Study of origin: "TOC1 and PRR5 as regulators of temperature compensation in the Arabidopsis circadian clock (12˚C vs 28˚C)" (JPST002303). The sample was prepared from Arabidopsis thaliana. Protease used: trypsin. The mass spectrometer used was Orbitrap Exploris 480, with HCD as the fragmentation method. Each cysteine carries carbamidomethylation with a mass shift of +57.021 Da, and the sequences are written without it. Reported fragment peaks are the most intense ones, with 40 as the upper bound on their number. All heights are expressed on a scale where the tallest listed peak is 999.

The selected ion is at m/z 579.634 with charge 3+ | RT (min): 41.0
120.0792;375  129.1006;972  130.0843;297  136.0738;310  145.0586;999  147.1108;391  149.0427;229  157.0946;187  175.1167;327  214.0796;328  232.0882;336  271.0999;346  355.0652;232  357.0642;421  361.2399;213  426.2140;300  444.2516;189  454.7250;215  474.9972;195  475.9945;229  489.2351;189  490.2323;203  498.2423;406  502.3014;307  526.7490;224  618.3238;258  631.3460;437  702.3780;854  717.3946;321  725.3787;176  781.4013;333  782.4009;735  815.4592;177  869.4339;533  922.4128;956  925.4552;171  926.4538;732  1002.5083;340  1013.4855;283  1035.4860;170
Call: GSYRELSEIAEQAKR (prob. 90%)
Theoretical neutral mass: 1735.8853 Da
Backbone bonds with an ion: 6 of 14
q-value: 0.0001
Precursor neutral mass: 1735.880 Da
Stretches of unproven order: G1-S2, Y3-E8, Q12-K14
Fragment matches: 145.0586 is b2, 922.4128 is b8, 702.3780 is y6, 631.3460 is y5, 175.1167 is y1, 136.0738 is immonium Y, 502.3014 is y4, 815.4592 is y7, 1035.4860 is b9